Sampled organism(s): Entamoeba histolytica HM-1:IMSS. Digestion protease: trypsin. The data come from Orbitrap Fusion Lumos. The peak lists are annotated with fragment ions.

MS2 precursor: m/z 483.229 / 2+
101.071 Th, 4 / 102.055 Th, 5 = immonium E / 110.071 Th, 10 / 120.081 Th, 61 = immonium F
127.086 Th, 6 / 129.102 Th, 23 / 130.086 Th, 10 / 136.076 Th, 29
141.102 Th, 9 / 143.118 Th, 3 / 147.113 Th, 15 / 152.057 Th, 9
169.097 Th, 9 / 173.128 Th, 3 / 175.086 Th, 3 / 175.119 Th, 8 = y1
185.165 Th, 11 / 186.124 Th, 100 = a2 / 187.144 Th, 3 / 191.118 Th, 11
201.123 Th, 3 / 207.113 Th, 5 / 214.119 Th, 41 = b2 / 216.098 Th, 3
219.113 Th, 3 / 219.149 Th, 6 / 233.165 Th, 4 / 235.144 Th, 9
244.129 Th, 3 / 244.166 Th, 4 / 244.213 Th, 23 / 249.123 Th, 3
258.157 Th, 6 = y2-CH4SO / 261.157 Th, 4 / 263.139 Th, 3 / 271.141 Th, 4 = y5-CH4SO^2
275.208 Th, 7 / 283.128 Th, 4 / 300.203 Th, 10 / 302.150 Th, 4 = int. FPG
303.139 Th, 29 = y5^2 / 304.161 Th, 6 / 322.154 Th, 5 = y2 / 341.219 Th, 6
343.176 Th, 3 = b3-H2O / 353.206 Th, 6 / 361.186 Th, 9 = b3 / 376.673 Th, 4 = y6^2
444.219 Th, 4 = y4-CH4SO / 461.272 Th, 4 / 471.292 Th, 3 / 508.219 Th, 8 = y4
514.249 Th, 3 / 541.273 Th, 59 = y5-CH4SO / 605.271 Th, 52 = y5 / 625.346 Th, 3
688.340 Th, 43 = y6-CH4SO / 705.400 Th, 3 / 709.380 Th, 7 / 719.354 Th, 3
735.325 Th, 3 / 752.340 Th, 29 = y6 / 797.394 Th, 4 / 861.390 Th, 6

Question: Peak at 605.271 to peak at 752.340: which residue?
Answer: The spacing comes out at 147.069. That corresponds to phenylalanine (F), residue mass 147.068.

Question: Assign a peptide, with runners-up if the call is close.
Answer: NVFPGEM(+15.99)R
Estimated probability: 0.99